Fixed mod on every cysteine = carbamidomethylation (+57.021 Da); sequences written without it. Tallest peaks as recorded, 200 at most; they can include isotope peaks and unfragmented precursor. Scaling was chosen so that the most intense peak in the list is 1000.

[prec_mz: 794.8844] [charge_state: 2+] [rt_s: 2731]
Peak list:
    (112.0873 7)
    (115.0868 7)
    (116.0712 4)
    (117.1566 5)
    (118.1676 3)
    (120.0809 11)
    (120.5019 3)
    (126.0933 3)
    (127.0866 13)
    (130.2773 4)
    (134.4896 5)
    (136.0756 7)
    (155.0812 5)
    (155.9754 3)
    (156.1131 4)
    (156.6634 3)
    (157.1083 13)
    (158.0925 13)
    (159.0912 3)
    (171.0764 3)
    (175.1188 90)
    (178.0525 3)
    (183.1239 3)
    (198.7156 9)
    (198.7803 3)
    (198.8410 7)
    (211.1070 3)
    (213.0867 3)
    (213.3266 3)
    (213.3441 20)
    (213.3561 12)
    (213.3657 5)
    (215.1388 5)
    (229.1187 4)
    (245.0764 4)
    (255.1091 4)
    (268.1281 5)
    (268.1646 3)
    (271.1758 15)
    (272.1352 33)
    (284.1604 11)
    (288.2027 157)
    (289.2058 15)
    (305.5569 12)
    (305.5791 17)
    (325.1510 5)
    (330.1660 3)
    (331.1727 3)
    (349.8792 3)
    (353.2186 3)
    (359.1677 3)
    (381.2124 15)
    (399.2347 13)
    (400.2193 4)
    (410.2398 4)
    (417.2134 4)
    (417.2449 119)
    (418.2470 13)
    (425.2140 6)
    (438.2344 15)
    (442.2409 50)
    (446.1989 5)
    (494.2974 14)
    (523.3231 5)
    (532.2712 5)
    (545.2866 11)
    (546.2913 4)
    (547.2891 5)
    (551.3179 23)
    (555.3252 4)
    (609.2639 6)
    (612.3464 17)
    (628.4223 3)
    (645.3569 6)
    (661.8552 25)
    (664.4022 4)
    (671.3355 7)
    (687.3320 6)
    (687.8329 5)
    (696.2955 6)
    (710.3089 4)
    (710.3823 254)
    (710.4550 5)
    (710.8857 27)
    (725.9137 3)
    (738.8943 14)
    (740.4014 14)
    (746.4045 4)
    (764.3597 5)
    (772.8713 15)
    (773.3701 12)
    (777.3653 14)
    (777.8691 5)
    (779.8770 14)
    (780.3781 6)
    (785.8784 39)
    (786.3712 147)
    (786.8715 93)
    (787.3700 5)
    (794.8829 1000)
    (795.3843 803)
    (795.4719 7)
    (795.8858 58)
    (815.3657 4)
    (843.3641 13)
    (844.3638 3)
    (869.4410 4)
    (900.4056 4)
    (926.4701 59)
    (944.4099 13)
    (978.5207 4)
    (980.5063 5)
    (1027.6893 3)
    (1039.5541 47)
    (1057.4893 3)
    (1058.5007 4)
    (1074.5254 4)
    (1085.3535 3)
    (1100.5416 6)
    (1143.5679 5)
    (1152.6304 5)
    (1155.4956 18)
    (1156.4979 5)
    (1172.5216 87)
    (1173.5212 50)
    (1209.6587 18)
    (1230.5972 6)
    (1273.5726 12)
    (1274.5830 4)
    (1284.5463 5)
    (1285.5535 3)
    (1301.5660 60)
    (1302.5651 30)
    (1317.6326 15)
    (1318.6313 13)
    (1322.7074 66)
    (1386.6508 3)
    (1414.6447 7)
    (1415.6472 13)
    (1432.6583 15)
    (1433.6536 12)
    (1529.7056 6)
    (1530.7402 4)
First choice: RDSSYSFTLDELR, 0.99
Chemical formula: C68H105N19O25; Explained intensity: 75%; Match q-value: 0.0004; Species: Mus musculus
Fragment assignments:
* 112.0873 = Imm-R-NH3
* 120.0809 = Imm-F
* 136.0756 = Imm-Y
* 157.1083 = y1-H2O
* 158.0925 = y1-NH3
* 175.1188 = y1
* 215.1388 = internal-TL
* 229.1187 = internal-LD
* 245.0764 = internal-DE
* 255.1091 = b2-NH3
* 271.1758 = y2-NH3
* 272.1352 = b2
* 288.2027 = y2
* 289.2058 = y2 13C
* 330.1660 = internal-TLD
* 331.1727 = a3
* 359.1677 = b3
* 399.2347 = y3-H2O
* 400.2193 = y3-NH3
* 417.2449 = y3
* 418.2470 = y3 13C
* 438.2344 = y7-H2O 2+
* 446.1989 = b4
* 532.2712 = y4
* 609.2639 = b5
* 645.3569 = y5
* 696.2955 = b6
* 746.4045 = y6
* 785.8784 = parent-H2O 2+
* 786.3712 = parent-NH3 2+
* 786.8715 = parent-NH3 2+ 13C
* 787.3700 = parent-NH3 2+ 13C2
* 794.8829 = parent 2+
* 795.3843 = parent 2+ 13C
* 795.8858 = parent 2+ 13C2
* 815.3657 = a7
* 843.3641 = b7
* 844.3638 = b7 13C
* 944.4099 = b8
* 980.5063 = y8
* 1057.4893 = b9
* 1143.5679 = y9
* 1155.4956 = b10-NH3
* 1156.4979 = b10-NH3 13C
* 1172.5216 = b10
* 1173.5212 = b10 13C
* 1230.5972 = y10
* 1273.5726 = a11
* 1274.5830 = a11 13C
* 1284.5463 = b11-NH3
* 1285.5535 = b11-NH3 13C
* 1301.5660 = b11
* 1302.5651 = b11 13C
* 1317.6326 = y11
* 1318.6313 = y11 13C
* 1386.6508 = a12
* 1414.6447 = b12
* 1432.6583 = y12
* 1433.6536 = y12 13C

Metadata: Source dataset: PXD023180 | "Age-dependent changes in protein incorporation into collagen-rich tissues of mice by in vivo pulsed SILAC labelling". Taxonomy: Mus musculus. Conditions of this sample: treatment: pulsed SILAC heavy lysine diet. Proteins were subjected to digestion with trypsin. Precursor fragmentation: HCD.